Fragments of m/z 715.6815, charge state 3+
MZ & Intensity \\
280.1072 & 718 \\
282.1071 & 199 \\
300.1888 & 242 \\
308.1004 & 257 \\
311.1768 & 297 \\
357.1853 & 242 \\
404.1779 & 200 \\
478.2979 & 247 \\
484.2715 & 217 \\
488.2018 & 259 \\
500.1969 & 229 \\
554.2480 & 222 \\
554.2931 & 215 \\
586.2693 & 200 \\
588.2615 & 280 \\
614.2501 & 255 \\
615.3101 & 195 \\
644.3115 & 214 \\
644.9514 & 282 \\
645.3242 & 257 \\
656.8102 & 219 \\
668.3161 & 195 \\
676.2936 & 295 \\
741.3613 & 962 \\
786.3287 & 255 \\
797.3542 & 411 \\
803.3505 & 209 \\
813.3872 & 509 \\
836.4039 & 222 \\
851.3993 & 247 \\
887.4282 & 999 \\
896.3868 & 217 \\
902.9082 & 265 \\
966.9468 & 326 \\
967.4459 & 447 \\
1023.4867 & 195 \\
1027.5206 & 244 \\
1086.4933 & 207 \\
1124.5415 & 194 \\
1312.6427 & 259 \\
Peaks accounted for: {"668.32": "y5", "797.35": "y6", "1124.54": "y9", "1312.64": "y11", "656.81": "y11^2", "813.39": "y14^2", "966.95": "y16^2", "1023.49": "y17^2", "967.45": "y16^2+i"}
Candidate sequences:
- VIC[Carbamidomethyl]FVDVSTLN[Deamidated]VEDKDYK 0.75
- other 0.25
Measured neutral mass: 2144.023 Da

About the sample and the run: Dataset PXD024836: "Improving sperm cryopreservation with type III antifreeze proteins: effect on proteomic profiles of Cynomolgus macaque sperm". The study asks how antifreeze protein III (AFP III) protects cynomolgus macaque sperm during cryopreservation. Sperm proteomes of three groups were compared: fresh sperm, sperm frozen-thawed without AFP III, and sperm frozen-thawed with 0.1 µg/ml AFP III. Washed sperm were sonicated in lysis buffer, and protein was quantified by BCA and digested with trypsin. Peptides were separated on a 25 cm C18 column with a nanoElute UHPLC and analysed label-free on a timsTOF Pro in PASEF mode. Sample details: organism: Macaca fascicularis; material: sperm. Digest: trypsin. Acquired on timsTOF Pro.